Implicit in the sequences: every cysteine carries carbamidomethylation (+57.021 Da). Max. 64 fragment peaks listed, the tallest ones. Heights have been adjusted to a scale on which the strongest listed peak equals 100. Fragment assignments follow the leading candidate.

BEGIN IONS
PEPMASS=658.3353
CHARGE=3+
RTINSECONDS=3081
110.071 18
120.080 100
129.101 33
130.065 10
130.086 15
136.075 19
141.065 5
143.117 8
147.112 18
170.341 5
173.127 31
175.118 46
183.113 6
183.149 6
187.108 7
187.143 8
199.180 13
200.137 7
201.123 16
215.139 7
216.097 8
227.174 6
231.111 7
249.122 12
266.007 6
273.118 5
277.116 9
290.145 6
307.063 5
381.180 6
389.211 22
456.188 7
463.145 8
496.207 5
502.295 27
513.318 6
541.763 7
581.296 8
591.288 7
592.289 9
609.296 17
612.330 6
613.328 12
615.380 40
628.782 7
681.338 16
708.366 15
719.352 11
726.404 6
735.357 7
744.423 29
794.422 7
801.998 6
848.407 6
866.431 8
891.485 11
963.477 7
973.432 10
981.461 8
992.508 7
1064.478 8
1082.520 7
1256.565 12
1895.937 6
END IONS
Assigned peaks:
175.118 → y1
290.145 → y2
389.211 → y3
502.295 → y4
615.380 → y5
744.423 → y6
891.485 → y7
496.207 → b5
609.296 → b6
708.366 → b7
866.431 → b9
981.461 → b10
1082.520 → b11
541.763 → b11 2+
273.118 → y2-NH3
726.404 → y6-H2O
581.296 → y10-NH3 2+
591.288 → b6-H2O
187.108 → a2
173.127 → SL-CO internal
183.113 → SL-H2O internal
199.180 → LL-CO internal
201.123 → SL internal
227.174 → LL internal
231.111 → TF-H2O internal
249.122 → TF internal
277.116 → FE internal
110.071 → imm H
120.080 → imm F
Sequence: VDGHSLVSADTFELLVDR (secure)
PTMs: none | Molecular formula: C86H137N23O30 | Explained intensity: 61% | Cleavages seen: 12 of 17 | Taxon: Homo sapiens | Measured neutral mass: 1971.984 Da

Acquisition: Sample origin: Homo sapiens. Conditions of this sample: strain: A549; material: cell lysate immunoprecipitate; extract: anti-FLAG immunoprecipitation. Digestion of the proteins employed trypsin. Instrument: Orbitrap Exploris 480, HCD.